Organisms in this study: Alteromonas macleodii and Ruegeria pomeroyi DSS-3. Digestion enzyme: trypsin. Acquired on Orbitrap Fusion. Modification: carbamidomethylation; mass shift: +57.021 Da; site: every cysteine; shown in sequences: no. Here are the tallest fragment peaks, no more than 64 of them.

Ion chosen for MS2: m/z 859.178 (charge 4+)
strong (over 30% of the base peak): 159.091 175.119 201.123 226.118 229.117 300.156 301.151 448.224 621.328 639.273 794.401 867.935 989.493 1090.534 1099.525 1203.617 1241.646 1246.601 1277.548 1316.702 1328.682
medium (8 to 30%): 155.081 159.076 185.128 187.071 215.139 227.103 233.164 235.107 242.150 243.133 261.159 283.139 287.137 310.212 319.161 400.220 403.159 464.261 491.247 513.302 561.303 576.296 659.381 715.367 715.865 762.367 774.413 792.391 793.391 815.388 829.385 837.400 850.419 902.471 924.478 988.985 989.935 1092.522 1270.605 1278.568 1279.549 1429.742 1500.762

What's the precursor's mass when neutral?
That works out to 3432.683 Da: (m/z − 1.00728) × 4.

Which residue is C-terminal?
Arginine, i.e. R.

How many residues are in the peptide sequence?
Peptide length = 30 residues.

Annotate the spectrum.
| m/z | ion |
|---|---|
| 175.119 | y1 +R |
| 659.381 | y5 |
| 902.471 | y7 +QD |
| 1241.646 | y10 +PEL |
| 621.328 | y10(2+) |
| 1328.682 | y11 +S |
| 1429.742 | y12 +T |
| 715.367 | y12(2+) |
| 1500.762 | y13 +A |
| 794.401 | y14(2+) +S |
| 867.935 | y15(2+) +F |
| 924.478 | y16(2+) +I |
| 301.151 | b3 +ATQ |
| 448.224 | b4 +F |
| 561.303 | b5 +I |
| 774.413 | b7 +VN |
| 155.081 | b2-18 |
| 283.139 | b3-18 |
| 287.137 | QAS internal |
| 403.159 | SWE internal |
| 159.091 | Imm-W |

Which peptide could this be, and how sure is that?
ATQFIVNNPQASWEIFSATSPELQDELNKR [0.99]
Another precursor seems to contribute: DIAYGLYEITGTPEECWASVGDK, charge 3, m/z 858.73; its peaks: b2 229.117, b3 300.156, y3 319.161, y6 576.296, y11 1277.548